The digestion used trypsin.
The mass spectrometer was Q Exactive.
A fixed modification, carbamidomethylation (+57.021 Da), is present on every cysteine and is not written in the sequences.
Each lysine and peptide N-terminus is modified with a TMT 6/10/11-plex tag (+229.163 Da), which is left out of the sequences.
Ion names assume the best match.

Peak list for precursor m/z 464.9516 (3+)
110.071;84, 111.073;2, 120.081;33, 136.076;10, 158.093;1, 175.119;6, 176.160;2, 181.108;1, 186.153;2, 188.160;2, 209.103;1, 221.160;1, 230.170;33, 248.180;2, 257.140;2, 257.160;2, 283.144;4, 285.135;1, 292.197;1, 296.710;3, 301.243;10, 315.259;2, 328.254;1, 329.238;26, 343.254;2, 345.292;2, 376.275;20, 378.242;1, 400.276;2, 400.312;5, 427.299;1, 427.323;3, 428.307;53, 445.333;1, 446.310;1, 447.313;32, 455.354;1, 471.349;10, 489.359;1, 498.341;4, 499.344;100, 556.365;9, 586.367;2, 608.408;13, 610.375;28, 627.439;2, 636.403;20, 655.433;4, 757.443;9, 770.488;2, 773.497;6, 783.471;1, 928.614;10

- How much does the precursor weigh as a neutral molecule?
  Evaluating 3 × (m/z − 1.00728) gives 1391.833 Da.

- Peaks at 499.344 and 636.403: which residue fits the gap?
  Delta = 137.059; match: histidine (H) (residue mass 137.059).

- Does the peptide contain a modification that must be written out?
  None to report.

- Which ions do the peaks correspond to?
  110.071  imm(H)
111.073  imm(H) iso1
120.081  imm(F)
136.076  imm(Y)
181.108  internal AH-CO
209.103  internal AH
230.170  tag ion
257.140  internal HF-CO
285.135  internal HF
301.243  a1
329.238  b1
376.275  y1
400.312  a2
428.307  b2
447.313  y2
471.349  a3
499.344  b3
608.408  a4
610.375  y3
636.403  b4
757.443  y4
783.471  b5

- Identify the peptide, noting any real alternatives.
  VVAHFYAK (99%)

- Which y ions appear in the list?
  y1, y2, y3 and y4.

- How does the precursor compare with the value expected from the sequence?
  -0.1 ppm, based on a calculated m/z of 464.9516.